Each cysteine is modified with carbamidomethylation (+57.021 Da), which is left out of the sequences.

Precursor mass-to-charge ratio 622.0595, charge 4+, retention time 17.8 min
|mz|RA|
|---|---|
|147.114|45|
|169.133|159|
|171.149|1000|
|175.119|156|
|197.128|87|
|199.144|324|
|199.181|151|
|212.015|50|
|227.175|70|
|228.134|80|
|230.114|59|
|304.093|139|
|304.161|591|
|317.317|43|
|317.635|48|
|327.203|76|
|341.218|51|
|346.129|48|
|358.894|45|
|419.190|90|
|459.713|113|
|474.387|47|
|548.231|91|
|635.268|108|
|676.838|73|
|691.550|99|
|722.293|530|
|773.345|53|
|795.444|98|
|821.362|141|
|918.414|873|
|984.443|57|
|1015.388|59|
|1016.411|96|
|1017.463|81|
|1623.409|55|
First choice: VVQTDETARKPDQVPVSSEDER 0.90
Modified residues: none; Elemental formula: C102H169N31O41; Monoisotopic mass: 2484.2092 Da; Matched intensity: 76%; Protein match: Ubiquitin-like modifier-activating enzyme 6 (UBA6, A4FV03); Residues: 801-822; Observed mass: 2484.209 Da; Residues whose order the peaks leave open: T4-V14
Peak labels: 175.12 [y(1)+ +R] | 304.16 [y(2)+ +E] | 419.19 [y(3)+ +D] | 548.23 [y(4)+ +E] | 635.27 [y(5)+ +S] | 722.29 [y(6)+ +S] | 821.36 [y(7)+ +V] | 918.41 [y(8)+ +P] | 459.71 [y(8)++] | 199.14 [b(2)+ +VV] | 327.20 [b(3)+ +Q] | 171.15 [a(2)+] | 169.13 [internal-VP-CO] | 197.13 [internal-VP] | 228.13 [internal-VQ] | 230.11 [internal-QT]

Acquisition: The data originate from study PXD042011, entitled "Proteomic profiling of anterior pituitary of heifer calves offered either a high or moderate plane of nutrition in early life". Sample organism: Bos taurus. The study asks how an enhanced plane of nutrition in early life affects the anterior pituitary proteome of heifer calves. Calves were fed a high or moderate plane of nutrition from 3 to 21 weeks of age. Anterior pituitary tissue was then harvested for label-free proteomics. The sample: material: anterior pituitary; treatment: high plane of nutrition; time: 21 weeks of age. Proteins were proteolysed with trypsin. Run on Q Exactive HF, fragmented with HCD.